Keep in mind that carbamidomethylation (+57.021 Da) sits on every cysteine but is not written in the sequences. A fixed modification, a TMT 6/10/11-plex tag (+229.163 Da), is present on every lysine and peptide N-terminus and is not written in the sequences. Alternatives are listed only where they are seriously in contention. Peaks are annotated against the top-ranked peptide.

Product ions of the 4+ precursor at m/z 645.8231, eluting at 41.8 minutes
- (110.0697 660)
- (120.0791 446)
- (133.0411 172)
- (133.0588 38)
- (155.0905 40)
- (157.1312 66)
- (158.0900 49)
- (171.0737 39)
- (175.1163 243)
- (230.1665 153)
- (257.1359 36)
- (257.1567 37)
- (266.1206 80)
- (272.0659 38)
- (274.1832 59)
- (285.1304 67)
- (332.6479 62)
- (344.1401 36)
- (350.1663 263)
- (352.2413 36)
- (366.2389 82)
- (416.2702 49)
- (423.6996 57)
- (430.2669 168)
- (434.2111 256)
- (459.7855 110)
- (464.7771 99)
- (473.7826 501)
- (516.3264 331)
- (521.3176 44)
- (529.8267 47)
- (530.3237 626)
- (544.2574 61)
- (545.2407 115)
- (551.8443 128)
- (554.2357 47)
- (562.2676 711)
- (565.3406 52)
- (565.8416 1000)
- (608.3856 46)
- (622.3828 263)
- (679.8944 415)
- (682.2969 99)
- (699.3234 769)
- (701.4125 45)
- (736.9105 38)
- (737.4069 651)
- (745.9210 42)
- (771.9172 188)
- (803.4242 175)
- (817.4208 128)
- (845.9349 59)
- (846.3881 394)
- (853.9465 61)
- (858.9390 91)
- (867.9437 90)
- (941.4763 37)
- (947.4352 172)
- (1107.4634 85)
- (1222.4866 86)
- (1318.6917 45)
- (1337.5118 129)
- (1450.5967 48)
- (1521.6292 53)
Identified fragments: 175.1163 y1, 274.1832 y2, 434.2111 y3, 562.2676 y4, 699.3234 y5, 350.1663 y5²⁺, 846.3881 y6, 423.6996 y6²⁺, 947.4352 y7, 1107.4634 y8, 554.2357 y8²⁺, 1222.4866 y9, 1337.5118 y10, 1450.5967 y11, 1521.6292 y12, 366.2389 b3²⁺, 430.2669 b4²⁺, 473.7826 b5²⁺, 530.3237 b6²⁺, 565.8416 b7²⁺, 622.3828 b8²⁺, 679.8944 b9²⁺, 737.4069 b10²⁺, 817.4208 b11²⁺, 867.9437 b12²⁺, 941.4763 b13²⁺, 158.0900 y1-NH3, 257.1567 y2-NH3, 544.2574 y4-H2O, 545.2407 y4-NH3, 682.2969 y5-NH3, 464.7771 b5-H2O²⁺, 521.3176 b6-H2O²⁺, 858.9390 b12-H2O²⁺, 257.1359 int FH-CO, 266.1206 int HQ, 285.1304 int FH, 344.1401 int IDD, 110.0697 imm H, 120.0791 imm F, 133.0411 imm C(cam), 230.1665 cleaved tag
Peptide call: SGKQSIAIDDCTFHQCVR
Confidence: 0.99
Modified residues: only the fixed ones; Calculated mass: 2579.2990 Da; Matched intensity: 85%; Species: Mus musculus; Precursor neutral mass: 2579.263 Da; Stretches of unproven order: S1-K3

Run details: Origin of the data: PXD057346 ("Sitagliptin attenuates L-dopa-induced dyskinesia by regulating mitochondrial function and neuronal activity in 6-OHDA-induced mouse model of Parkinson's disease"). The specimen is from Mus musculus. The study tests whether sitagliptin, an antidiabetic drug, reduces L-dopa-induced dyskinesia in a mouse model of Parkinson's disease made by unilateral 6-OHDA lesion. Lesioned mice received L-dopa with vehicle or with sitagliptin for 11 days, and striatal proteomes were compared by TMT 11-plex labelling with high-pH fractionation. Sample conditions: run type: fraction series; material: striatum; mixed conditions: vehicle + L-dopa and sitagliptin + L-dopa; fraction: fraction 01. enzyme=trypsin. The instrument in this experiment was Orbitrap Exploris 240; ions were fragmented by HCD.